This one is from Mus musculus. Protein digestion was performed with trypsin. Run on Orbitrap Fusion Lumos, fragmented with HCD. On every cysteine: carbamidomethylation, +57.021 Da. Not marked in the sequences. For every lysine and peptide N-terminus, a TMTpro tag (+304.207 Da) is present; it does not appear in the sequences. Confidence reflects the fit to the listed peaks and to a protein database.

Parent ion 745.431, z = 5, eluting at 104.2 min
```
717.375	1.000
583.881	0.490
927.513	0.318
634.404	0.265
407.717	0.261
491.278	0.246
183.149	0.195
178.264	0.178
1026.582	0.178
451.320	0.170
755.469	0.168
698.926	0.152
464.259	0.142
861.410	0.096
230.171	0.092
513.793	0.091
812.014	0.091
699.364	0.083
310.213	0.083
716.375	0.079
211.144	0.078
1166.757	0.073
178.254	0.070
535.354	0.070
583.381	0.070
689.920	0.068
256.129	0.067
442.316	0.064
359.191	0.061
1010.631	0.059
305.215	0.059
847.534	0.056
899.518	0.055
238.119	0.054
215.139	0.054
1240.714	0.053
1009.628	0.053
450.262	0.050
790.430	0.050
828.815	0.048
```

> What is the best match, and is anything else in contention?
GEPEPIVLTPGTYGLSNALLETPWKK
Conf.: near certain, 99%

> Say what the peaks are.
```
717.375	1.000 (b4)
583.881	0.490 (y4²⁺)
927.513	0.318 (b6)
634.404	0.265 (y5²⁺)
407.717	0.261 (n/a)
491.278	0.246 (b2)
183.149	0.195 (internal PI-CO)
178.264	0.178 (n/a)
1026.582	0.178 (b7)
451.320	0.170 (y1)
755.469	0.168 (y7²⁺)
698.926	0.152 (y6²⁺)
464.259	0.142 (n/a)
861.410	0.096 (n/a)
230.171	0.092 (n/a)
513.793	0.091 (n/a)
812.014	0.091 (y8²⁺)
699.364	0.083 (b4-H2O)
310.213	0.083 (internal PIV)
716.375	0.079 (n/a)
211.144	0.078 (internal PI)
1166.757	0.073 (y4)
178.254	0.070 (n/a)
535.354	0.070 (y3²⁺)
583.381	0.070 (n/a)
689.920	0.068 (y6-H2O²⁺)
256.129	0.067 (internal TPG)
442.316	0.064 (y2²⁺)
359.191	0.061 (n/a)
1010.631	0.059 (n/a)
305.215	0.059 (cleaved tag)
847.534	0.056 (y9²⁺)
899.518	0.055 (a6)
238.119	0.054 (internal TPG-H2O)
215.139	0.054 (internal LT)
1240.714	0.053 (b9)
1009.628	0.053 (n/a)
450.262	0.050 (n/a)
790.430	0.050 (n/a)
828.815	0.048 (n/a)
```

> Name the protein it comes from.
Transport and Golgi organization 2 homolog (Tango2, P54797), residues 141 to 166.

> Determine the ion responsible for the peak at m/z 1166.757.
m/z 1166.757 = y4; the last 4 residues (PWKK), charge 1+.

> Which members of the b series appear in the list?
b2, b4, b6, b7 and b9.

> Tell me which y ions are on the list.
y1, y2, y3, y4, y5, y6, y7, y8 and y9.